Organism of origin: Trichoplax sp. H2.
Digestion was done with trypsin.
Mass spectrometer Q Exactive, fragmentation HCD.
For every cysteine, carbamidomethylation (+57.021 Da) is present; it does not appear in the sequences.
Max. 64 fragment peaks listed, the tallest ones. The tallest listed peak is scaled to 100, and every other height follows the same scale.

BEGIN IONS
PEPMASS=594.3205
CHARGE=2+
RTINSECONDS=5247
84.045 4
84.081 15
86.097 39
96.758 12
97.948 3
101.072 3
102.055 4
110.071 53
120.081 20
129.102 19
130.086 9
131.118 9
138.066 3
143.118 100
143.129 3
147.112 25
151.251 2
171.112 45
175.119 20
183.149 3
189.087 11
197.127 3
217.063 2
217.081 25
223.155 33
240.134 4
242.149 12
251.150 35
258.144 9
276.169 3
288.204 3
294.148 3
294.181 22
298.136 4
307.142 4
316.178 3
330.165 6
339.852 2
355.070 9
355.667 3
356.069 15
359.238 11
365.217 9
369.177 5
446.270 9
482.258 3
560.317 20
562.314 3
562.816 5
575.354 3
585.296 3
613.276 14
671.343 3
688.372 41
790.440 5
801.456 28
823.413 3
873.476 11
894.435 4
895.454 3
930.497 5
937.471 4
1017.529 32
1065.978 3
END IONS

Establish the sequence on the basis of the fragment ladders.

The neutral mass of the precursor (m/z 594.3205, 2+) is 1186.626 Da.

The y ladder begins at 19.018 (water plus a proton) and is read from the C-terminus:
y1 175.119: +156.101 = R
y2 288.204: +113.085 = L/I
y3 359.238: +71.034 = A
y4 446.270: +87.032 = S
y5 560.317: +114.047 = N
y6 688.372: +128.055 = Q
y7 801.456: +113.084 = L/I
y8 930.497: +129.041 = E
y9 1017.529: +87.032 = S
MH+ exceeds the last y ion by 170.10, corresponding to a gap that fits A + V, or G + L/I (order open)

From a start of one proton (1.007), the b ions read from the N-terminal end:
b2 171.112: +170.105 = a gap that fits A + V, or G + L/I (order open)
b3 258.144: +87.032 = S

These steps get as far as [170.105 Da]SELQNSALR, leaving the gaps open. Each L may be isoleucine.

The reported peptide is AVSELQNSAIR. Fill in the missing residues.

- AV: calculated 170.106, observed 170.105
Whole peptide: calculated 1186.631 Da, measured 1186.626.

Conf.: 99%
Fragment ions: 143.118 = a_2 | 171.112 = b_2 | 688.372 = y_6 | 86.097 = imm(L/I) | 1017.529 = y_9 | 801.456 = y_7 | 217.081 = SE internal | 175.119 = y_1 | 560.317 = y_5 | 242.149 = LQ internal | 189.087 = SE-CO internal | 359.238 = y_3 | 446.270 = y_4 | 258.144 = b_3 | 330.165 = SEL internal | 369.177 = b_4-H2O | 930.497 = y_8 | 84.045 = imm(E-H2O) | 240.134 = b_3-H2O | 102.055 = imm(E) | 482.258 = b_5-H2O | 101.072 = imm(Q) | 288.204 = y_2 | 671.343 = y_6-NH3